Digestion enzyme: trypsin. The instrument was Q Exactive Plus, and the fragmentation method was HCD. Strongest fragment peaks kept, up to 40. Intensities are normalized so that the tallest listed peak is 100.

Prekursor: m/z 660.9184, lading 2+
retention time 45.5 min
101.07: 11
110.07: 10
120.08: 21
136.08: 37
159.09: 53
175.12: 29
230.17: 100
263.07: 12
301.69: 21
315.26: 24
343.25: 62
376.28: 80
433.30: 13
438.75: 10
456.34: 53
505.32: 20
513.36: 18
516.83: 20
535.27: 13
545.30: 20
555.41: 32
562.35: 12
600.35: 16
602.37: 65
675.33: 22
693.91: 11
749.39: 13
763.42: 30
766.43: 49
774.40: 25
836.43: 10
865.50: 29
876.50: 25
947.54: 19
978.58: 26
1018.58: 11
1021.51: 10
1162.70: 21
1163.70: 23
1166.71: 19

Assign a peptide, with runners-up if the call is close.
(tmt)-LLVGGFEK(tmt) 99%

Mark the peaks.
m/z 120.08: F immonium
m/z 230.17: intact tag
m/z 315.26: a1
m/z 343.25: b1
m/z 376.28: y1
m/z 456.34: b2
m/z 505.32: y2
m/z 555.41: b3
m/z 766.43: y5
m/z 865.50: y6
m/z 978.58: y7
Further peaks fit a co-eluting peptide: (tmt)-IQEYLAAM(ox)DTPEK(tmt) (3+), giving b3 600.35, y3 602.37, b4 763.42, b5 876.50, b6 947.54, b7 1018.58